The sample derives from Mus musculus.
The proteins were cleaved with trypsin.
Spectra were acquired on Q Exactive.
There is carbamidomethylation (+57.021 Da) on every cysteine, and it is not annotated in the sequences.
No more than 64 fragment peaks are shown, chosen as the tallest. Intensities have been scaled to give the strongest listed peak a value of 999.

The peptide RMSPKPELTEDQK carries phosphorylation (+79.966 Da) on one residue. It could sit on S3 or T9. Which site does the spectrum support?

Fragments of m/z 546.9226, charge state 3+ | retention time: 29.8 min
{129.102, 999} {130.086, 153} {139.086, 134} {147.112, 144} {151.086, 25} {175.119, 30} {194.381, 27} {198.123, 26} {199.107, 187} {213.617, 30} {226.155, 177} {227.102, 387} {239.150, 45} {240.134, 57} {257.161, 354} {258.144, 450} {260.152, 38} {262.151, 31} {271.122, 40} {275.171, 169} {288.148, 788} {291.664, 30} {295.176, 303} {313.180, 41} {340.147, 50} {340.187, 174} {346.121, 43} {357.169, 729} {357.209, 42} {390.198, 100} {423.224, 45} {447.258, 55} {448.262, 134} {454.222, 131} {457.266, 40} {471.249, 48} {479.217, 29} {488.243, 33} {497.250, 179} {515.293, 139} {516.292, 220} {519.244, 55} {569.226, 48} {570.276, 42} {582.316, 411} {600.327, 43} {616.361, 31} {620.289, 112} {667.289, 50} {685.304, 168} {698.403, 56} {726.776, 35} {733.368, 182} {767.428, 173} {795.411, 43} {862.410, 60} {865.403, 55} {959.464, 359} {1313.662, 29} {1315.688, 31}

The site that agrees with y5+ at 620.289, y6+ at 733.368 and y8+ at 959.464 is S3 and not T9. Assigned site S3: RMS[+79.9663]PKPELTEDQK.

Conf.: confident, 99%
Peak labels:
147.112 y1+
275.171 y2+
390.198 y3+
519.244 y4+
620.289 y5+
733.368 y6+
862.410 y7+
959.464 y8+
288.148 b2+
129.102 y1-H2O+
130.086 y1-NH3+
257.161 y2-H2O+
258.144 y2-NH3+
271.122 b2-NH3+
357.169 b3-H3PO4+
454.222 b4-H3PO4+
582.316 b5-H3PO4+
291.664 b5-H3PO4++
340.187 b6-H3PO4++
260.152 a2+
199.107 internal-PE-CO
226.155 internal-PK
227.102 internal-PE
346.121 internal-TED
570.276 internal-PELTE
685.304 internal-PELTED